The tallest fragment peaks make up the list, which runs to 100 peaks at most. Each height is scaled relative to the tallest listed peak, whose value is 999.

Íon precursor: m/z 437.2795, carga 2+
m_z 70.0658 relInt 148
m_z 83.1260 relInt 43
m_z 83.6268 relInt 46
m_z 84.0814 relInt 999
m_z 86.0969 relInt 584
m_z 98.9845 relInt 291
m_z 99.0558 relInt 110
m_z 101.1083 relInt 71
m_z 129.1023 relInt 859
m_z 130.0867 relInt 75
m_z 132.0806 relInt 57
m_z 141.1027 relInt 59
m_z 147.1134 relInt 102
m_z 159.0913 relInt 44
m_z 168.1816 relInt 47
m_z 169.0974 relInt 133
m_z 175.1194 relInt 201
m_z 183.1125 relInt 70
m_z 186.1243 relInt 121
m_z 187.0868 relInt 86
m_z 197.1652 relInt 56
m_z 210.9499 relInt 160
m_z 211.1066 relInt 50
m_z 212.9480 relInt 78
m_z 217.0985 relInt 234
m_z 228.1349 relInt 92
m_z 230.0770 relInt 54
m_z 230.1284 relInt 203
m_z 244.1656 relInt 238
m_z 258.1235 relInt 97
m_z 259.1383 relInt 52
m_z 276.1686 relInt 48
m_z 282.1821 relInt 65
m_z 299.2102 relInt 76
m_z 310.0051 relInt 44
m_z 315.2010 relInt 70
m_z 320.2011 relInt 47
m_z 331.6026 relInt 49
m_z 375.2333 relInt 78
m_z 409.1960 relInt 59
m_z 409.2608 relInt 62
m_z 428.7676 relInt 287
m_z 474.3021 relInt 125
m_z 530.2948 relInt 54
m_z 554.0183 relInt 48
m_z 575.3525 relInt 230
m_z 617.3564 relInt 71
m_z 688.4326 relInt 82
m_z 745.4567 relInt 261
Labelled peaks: y1 175.1194, y2 276.1686, y3 375.2333, y4 474.3021, y5 575.3525, y6 688.4326, y7 745.4567, b2 186.1243, b3 299.2102, y2-NH3 259.1383, b2-NH3 169.0974, b3-NH3 282.1821, a1 101.1083, parent-NH3++ 428.7676, immonium K-NH3 84.0814, immonium L/I 86.0969
Peptide call: KGLTVVTR (secure)
Elemental formula: C38H72N12O11
Error: +0.1 ppm
Source protein: HECT domain E3 ubiquitin protein ligase 4 (Hectd4, E9Q2E4)
Position in protein: 2757-2764
Organism: Mus musculus
Measured neutral mass: 872.544 Da
Residues the ladder does not order: none

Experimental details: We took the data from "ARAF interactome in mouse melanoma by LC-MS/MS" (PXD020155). organism=Mus musculus. Sample conditions: strain: NRAS-mutated mouse melanoma cells; material: cultured melanoma cells; medium: HAM F-12 with 10% fetal bovine serum; extract: anti-ARAF immunoprecipitation, on-bead tryptic digest. The digest was prepared with trypsin. Peptides were fragmented with HCD and the spectra were recorded on Q Exactive HF-X.